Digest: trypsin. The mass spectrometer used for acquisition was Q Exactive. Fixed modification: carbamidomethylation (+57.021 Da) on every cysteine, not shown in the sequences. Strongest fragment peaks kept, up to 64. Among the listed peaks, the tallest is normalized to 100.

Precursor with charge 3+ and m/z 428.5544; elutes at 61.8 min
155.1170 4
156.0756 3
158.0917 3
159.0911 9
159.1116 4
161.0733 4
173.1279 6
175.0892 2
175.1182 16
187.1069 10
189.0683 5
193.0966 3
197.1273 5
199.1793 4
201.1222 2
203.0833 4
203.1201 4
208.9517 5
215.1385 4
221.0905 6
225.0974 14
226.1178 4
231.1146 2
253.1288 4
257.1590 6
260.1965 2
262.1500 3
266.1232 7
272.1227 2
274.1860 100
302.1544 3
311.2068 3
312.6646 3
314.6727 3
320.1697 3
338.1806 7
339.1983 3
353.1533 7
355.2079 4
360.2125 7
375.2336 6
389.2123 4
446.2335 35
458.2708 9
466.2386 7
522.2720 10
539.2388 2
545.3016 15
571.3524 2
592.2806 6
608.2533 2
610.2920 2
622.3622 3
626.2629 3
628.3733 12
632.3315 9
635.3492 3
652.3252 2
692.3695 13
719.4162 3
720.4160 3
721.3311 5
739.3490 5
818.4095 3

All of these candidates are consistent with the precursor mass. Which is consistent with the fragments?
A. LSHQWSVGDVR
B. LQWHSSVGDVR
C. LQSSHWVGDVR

Answer: A
Compare the matched b and y ions: 11 for A, 8 for B and 6 for C.

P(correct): 0.99
Fragment ions: 158.0917 = y1-NH3, 159.0911 = W immonium, 159.1116 = internal SV-CO, 173.1279 = a2, 175.1182 = y1, 187.1069 = internal SV, 201.1222 = b2, 225.0974 = internal SH, 257.1590 = y2-NH3, 266.1232 = internal HQ, 272.1227 = internal VGD, 274.1860 = y2, 320.1697 = b3-H2O, 338.1806 = b3, 353.1533 = internal SHQ, 389.2123 = y3, 446.2335 = y4, 466.2386 = b4, 545.3016 = y5, 632.3315 = y6, 721.3311 = b6-H2O, 739.3490 = b6, 818.4095 = y7